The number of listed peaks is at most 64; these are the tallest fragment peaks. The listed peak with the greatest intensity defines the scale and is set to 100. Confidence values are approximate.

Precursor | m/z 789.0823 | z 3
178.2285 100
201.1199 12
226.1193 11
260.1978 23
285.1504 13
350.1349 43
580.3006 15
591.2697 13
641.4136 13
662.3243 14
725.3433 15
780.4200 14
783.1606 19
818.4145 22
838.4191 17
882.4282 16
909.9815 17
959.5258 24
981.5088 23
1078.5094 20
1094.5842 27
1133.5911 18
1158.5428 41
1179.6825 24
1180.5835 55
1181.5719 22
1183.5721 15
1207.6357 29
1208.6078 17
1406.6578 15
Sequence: YGEVVAAAVVLLPGADGVTADDIK and a sodium ion in place of a proton (+21.982 Da), position not fixed by the fragments 40%
Fragment ions: int. PGA at 226.12; y2 at 260.20; y6 at 662.32; y8 at 818.41; b9 at 882.43; b10 at 981.51; b11 at 1094.58; y12 at 1158.54

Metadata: Sample organism: Pyropia haitanensis. Proteins were proteolysed with trypsin. How were the spectra acquired? On Orbitrap Fusion Lumos, using HCD.